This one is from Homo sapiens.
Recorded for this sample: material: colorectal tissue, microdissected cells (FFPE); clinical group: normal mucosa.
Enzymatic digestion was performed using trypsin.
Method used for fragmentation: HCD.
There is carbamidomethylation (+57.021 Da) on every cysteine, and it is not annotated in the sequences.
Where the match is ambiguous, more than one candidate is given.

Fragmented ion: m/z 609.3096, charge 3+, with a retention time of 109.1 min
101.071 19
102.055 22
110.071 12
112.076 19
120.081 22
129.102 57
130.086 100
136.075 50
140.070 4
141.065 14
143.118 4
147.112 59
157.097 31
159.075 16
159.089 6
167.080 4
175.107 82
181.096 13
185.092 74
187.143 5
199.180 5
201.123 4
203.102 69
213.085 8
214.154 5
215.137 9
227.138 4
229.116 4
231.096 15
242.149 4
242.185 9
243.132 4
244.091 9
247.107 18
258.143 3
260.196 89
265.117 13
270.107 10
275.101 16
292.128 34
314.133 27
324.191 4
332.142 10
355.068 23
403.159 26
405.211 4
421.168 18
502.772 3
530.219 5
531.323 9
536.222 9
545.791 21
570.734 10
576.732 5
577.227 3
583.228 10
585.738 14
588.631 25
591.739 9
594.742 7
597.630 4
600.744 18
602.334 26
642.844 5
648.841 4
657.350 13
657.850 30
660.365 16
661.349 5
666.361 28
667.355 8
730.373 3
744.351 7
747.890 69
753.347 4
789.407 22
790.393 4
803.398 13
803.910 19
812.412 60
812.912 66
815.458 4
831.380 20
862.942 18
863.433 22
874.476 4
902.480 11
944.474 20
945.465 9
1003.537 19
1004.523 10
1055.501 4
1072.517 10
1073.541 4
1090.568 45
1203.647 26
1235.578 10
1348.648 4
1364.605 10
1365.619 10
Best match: TTEYQLSTLEERDIK - 99%
Modifications: none
Molecular formula: C78H128N20O30
Precursor error: -1.9 ppm
Protein: Keratin, type I cytoskeletal 20 (KRT20, P35900)
Species: Homo sapiens
Observed mass: 1824.907 Da
Marked peaks: imm(Q) at 101.07, imm(E) at 102.06, y(1)-H2O at 129.10, y(1)-NH3 at 130.09, imm(Y) at 136.08, y(1) at 147.11, a(2) at 175.11, b(2)-H2O at 185.09, int. TL-CO at 187.14, int. LS at 201.12, b(2) at 203.10, int. TE-H2O at 213.09, int. QL-CO at 214.15, int. TL at 215.14, int. DI at 229.12, int. TE at 231.10, int. QL at 242.15, y(2)-H2O at 242.19, int. LE at 243.13, y(2) at 260.20, int. YQ at 292.13, b(3)-H2O at 314.13, b(3) at 332.14, int. EYQ-H2O at 403.16, int. YQL at 405.21, int. EYQ at 421.17, int. EERD at 530.22, y(4) at 531.32, y(9)++ at 545.79, y(10)++ at 602.33, y(11)-H2O++ at 657.35, y(11)-NH3++ at 657.85, y(5) at 660.37, y(11)++ at 666.36, y(12)++ at 747.89, y(6) at 789.41, y(13)-H2O++ at 803.40, y(13)++ at 812.41, y(13)++ M+1 at 812.91, y(14)++ at 862.94, y(8) at 1003.54, y(9)-NH3 at 1073.54, y(9) at 1090.57, y(10) at 1203.65